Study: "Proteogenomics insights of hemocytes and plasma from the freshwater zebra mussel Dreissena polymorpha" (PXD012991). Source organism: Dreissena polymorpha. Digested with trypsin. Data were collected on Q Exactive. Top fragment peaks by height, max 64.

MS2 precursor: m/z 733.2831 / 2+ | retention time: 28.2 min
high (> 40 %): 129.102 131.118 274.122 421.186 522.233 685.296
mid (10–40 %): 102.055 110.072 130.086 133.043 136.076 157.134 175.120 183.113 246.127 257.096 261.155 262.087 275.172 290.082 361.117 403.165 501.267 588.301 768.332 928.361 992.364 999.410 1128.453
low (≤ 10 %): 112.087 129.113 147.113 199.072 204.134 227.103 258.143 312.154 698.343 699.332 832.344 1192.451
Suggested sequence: LC[Carbamidomethyl]EAC[Carbamidomethyl]M[Oxidation]YTC[Carbamidomethyl]GGK (0.99)
Modified residues: carbamidomethylation on C2, carbamidomethylation on C5, oxidation on M6 and carbamidomethylation on C9; Molecular formula: C57H92N16O21S4; Theoretical neutral mass: 1464.5506 Da; Precursor mass error: +0.7 ppm; Intensity explained: 59%; Cleavages seen: 9 of 11; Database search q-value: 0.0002; Source protein: long-chain-fatty-acid--CoA ligase (DPMN_041282, A0A9D4CYI0)
Assignments:
* 102.055 = Imm-E
* 129.102 = y1-H2O
* 130.086 = y1-NH3
* 133.043 = Imm-C(cam)
* 136.076 = Imm-Y
* 147.113 = y1
* 204.134 = y2
* 246.127 = a2
* 261.155 = y3
* 274.122 = b2
* 361.117 = internal-C[Carbamidomethyl]EA
* 403.165 = b3
* 421.186 = y4
* 522.233 = y5
* 685.296 = y6
* 768.332 = y7-CH4SO
* 928.361 = y8-CH4SO
* 992.364 = y8
* 1192.451 = y10